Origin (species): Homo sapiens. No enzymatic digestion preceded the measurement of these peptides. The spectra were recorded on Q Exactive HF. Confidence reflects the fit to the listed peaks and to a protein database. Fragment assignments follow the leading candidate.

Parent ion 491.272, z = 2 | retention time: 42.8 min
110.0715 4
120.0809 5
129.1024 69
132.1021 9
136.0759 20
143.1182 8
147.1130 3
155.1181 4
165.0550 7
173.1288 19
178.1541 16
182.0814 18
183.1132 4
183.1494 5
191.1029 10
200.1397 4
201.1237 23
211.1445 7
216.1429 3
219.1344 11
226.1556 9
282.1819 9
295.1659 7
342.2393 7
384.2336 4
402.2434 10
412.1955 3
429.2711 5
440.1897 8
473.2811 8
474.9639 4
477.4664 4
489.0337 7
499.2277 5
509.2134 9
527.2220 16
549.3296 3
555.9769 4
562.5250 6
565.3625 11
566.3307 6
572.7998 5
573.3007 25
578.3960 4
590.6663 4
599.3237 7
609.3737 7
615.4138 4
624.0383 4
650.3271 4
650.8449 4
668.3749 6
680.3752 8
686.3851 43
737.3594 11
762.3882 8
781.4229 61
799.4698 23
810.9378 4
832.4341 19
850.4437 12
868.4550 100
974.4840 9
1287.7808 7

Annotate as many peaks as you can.
y1: 132.1021
y3: 342.2393
y5: 566.3307
y6: 680.3752
y7: 781.4229
y8: 868.4550
b2: 201.1237
b7: 737.3594
b8: 850.4437
b2-H2O: 183.1132
b8-H2O: 832.4341
a2: 173.1288
int(TNSH): 440.1897
immonium H: 110.0715

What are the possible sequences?
ISTNSHPIL
Confidence: 0.99